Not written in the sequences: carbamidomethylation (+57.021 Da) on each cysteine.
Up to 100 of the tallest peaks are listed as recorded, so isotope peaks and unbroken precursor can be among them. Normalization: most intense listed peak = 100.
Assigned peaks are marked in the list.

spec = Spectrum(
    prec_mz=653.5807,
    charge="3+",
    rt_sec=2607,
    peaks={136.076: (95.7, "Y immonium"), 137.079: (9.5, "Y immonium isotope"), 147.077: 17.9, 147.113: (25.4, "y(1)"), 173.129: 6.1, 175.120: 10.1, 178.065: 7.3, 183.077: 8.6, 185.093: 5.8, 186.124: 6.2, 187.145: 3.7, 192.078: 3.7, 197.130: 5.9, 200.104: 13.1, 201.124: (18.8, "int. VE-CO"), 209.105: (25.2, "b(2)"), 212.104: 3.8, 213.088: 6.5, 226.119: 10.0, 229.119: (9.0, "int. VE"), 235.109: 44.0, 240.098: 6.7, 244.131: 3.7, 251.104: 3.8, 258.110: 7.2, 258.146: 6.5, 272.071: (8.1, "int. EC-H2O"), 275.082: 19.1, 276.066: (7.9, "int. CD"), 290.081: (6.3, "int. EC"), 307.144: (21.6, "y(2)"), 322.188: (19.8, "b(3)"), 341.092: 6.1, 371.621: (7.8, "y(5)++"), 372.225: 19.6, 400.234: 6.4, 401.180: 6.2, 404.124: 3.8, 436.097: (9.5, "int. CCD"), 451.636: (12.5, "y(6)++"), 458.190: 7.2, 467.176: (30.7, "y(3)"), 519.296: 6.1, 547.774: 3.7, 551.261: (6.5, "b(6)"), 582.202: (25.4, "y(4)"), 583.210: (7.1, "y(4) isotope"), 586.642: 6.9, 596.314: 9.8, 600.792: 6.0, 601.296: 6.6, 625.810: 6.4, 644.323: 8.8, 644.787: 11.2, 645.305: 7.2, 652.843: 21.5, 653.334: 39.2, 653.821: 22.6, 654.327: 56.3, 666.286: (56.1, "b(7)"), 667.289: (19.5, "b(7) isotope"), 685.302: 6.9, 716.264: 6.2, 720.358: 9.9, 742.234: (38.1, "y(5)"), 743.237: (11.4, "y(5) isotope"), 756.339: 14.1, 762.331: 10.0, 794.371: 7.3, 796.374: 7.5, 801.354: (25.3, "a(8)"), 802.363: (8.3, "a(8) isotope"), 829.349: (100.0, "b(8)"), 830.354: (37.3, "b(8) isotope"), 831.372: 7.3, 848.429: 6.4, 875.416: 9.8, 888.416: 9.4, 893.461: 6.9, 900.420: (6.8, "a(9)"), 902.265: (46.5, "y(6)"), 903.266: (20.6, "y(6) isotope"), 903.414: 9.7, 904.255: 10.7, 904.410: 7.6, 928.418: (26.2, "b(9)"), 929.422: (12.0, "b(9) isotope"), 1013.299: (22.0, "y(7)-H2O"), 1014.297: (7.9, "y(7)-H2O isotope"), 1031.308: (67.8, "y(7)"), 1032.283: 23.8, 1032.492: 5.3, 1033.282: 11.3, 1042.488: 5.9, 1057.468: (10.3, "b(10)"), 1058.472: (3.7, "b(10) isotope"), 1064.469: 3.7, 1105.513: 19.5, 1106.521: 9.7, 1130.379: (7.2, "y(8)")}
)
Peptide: AHIGGDDYVECCDCCK
Confidence in the match: 99%
Mods: only the fixed ones; Elemental formula: C76H115N23O30S4; Calculated monoisotopic mass: 1957.7063 Da; Precursor mass error: +7.1 ppm; Matched intensity: 57%; Protein: Anaphylatoxin-like domain-containing protein (NEMVEDRAFT_v1g202815, A7RVN3); Protein positions: 79-94; Protein's organism: Nematostella vectensis; Order not shown by the fragments: A1-H2, G4-D6

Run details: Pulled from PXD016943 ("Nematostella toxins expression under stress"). Sample: Nematostella vectensis. The sample: material: whole polyps (3 females pooled); strain: North Carolina population; treatment: control (20 °C, normal conditions). Protein cleavage by trypsin. MS instrument: Q Exactive | fragmentation: HCD.